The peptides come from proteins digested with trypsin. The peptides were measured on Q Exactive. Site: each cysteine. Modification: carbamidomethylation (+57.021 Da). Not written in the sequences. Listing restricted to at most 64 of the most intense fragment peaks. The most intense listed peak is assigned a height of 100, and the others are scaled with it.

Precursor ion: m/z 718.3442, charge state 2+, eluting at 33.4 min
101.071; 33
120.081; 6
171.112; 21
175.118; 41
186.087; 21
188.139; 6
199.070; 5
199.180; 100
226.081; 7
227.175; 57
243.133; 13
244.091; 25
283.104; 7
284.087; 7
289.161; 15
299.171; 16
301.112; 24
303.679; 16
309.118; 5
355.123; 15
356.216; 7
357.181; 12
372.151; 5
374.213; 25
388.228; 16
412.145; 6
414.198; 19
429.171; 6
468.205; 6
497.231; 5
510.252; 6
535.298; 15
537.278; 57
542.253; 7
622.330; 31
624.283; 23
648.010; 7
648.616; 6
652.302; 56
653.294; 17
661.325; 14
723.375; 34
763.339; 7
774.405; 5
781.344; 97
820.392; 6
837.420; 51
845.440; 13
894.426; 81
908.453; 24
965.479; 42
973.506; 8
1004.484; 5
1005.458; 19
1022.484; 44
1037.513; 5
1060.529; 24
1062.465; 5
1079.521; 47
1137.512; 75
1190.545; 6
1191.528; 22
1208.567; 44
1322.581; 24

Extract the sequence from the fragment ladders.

A neutral mass of 1434.674 Da follows from the precursor at m/z 718.3442 with charge 2+.

Beginning at water plus a proton (19.018), read the y ions from the C-terminus:
y1 175.118: +156.100 = R
y3 374.213: +199.095 = a gap consistent with A + Q
y4 537.278: +163.065 = Y
y5 652.302: +115.024 = D
y6 781.344: +129.042 = E
y7 894.426: +113.082 = L/I
y8 1022.484: +128.058 = Q
y9 1137.512: +115.028 = D
y11 1322.581: +185.069 = a gap consistent with A + N, or G + Q
Difference between MH+ and the last y ion: 113.10 = L/I

b series, N-terminal residue first, counted from a proton (1.007):
b2 171.112: +170.105 = a gap consistent with A + V, or G + L/I
b3 299.171: +128.059 = Q
b4 414.198: +115.027 = D
b5 542.253: +128.055 = Q
b 1062.465: +520.212 = an unresolved gap
Subtract the last b ion from the whole peptide (MH+, less water): 355.21 = an unresolved gap

Given the precursor mass, the b ion at 171.112 and the y ion at 1322.581 break bonds that are 57.00 apart: G

The steps fix LGQDQLEDY<gap 199.095>R, where a mass stands for residues that they leave open. Any L could be I.

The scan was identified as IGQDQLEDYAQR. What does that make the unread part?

AQ accounts for the 199.095 gap (calc. 199.096).
Peptide mass: 1434.674 Da (calculated).

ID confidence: very high, 99%
Labelled peaks:
781.344  y6
894.426  y7
1137.512  y9
537.278  y4
652.302  y5
1022.484  y8
175.118  y1
101.071  Imm-Q
244.091  int QD
374.213  y3
301.112  int GQD
1322.581  y11
624.283  y10-H2O++
186.087  int GQ
171.112  b2
414.198  b4
1005.458  y8-NH3
653.294  y11-NH3++
299.171  b3
243.133  int LE
763.339  y6-H2O
542.253  b5
429.171  int GQDQ
372.151  int QDQ
1062.465  b9
1004.484  y8-H2O
Probably co-isolated: LLENGANTSFVNR, 2+, precursor 717.87. Ions: b2 227.175, y2 289.161, b3 356.216, y3 388.228, y4 535.298, y5 622.330, y6 723.375, y7 837.420, y8 908.453, y9 965.479, y10 1079.521, y11 1208.567